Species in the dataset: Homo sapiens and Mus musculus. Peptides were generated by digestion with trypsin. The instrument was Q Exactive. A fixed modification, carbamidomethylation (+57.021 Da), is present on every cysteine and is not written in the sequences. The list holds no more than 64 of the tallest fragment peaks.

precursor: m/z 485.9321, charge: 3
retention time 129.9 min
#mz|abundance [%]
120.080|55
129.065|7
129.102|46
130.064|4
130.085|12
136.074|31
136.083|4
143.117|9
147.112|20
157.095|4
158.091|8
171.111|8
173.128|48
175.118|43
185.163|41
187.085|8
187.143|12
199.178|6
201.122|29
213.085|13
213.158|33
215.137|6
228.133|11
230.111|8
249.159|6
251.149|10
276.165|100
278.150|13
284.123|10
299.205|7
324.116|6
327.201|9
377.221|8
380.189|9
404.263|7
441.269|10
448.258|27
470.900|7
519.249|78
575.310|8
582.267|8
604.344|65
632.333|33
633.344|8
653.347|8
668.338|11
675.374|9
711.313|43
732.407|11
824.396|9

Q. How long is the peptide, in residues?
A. It has 15 residues.

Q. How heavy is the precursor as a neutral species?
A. 1454.774 Da, found by subtracting 1.00728 from the m/z and multiplying the difference by 3.

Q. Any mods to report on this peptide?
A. No, none.

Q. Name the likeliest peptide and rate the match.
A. VLVEPDAGAGVAVMK
Confidence in the match: 99%
Lower-ranked matches: nothing close

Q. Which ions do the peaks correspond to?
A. 147.112 = y1 | 278.150 = y2 | 377.221 = y3 | 448.258 = y4 | 604.344 = y6 | 675.374 = y7 | 732.407 = y8 | 213.158 = b2 | 441.269 = b4 | 653.347 = b6 | 129.102 = y1-H2O | 130.085 = y1-NH3 | 185.163 = a2 | 228.133 = int AGV | 284.123 = int PDA | 327.201 = int GVAV
Likely also present: HLEMAEILGADTR/3 at m/z 485.91, with 175.118 = y1 | 251.149 = b2 | 276.165 = y2 | 380.189 = b3 | 519.249 = y5 | 582.267 = b5 | 632.333 = y6 | 711.313 = b6 | 824.396 = b7